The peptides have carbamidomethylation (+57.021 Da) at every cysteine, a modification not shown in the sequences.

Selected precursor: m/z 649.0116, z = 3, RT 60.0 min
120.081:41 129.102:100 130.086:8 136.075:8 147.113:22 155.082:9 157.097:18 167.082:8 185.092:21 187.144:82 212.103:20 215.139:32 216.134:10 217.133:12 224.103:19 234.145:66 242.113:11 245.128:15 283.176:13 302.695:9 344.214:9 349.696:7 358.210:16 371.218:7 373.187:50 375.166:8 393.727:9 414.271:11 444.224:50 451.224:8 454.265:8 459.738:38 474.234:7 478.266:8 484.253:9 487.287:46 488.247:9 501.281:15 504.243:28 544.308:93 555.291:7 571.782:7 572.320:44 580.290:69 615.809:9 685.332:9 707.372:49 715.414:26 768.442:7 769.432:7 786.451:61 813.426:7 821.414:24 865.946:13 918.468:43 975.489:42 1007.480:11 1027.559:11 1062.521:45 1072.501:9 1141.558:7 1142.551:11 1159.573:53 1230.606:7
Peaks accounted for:
mz,ion
120.081,imm(F)
129.102,y1-H2O
130.086,y1-NH3
136.075,imm(Y)
147.113,y1
155.082,internal-GP
157.097,internal-GV
167.082,internal-PS-H2O
185.092,internal-PS
187.144,a2
212.103,internal-PN
215.139,b2
216.134,y2-H2O
217.133,internal-PF-CO
224.103,internal-PSG-H2O
234.145,y2
242.113,internal-PSG
245.128,internal-PF
349.696,b6-NH3++
358.210,b6++
373.187,internal-PFQ
375.166,internal-PNY
393.727,b7++
444.224,internal-PFQA
451.224,y9-NH3++
459.738,y9++
487.287,y5
488.247,y10++
501.281,internal-KPFQ
544.308,y6
571.782,y12-NH3++
580.290,y12++
615.809,y13++
707.372,y7
715.414,b6
768.442,b7-H2O
786.451,b7
821.414,y8
865.946,y17++
918.468,y9
975.489,y10
1027.559,b10
1062.521,y11
1141.558,y12-H2O
1142.551,y12-NH3
1159.573,y12
1230.606,y13
Best candidate: TLKPFQAPSGPNYGPGVSK (confidence 0.99)
Mods: none; Theoretical neutral mass: 1944.0105 Da; Mass error: +1.3 ppm; Intensity explained: 87%; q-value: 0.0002; Protein: Signal recognition particle receptor, alpha subunit (A0A0F7STR8); Location: 36-54; Order not fixed by the main ion series: T1-L2, K3-Q6, P15-V17

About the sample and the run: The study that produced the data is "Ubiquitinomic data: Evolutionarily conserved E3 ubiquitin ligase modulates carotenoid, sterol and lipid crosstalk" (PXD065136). The sample derives from Phaffia rhodozyma. Sample conditions: strain: CBS 6938; genotype: wild type; material: cells; time: 12 h culture; extract: K-ε-GG ubiquitin remnant peptide enrichment. Digest: trypsin. Instrument and fragmentation method: Q Exactive HF-X, HCD.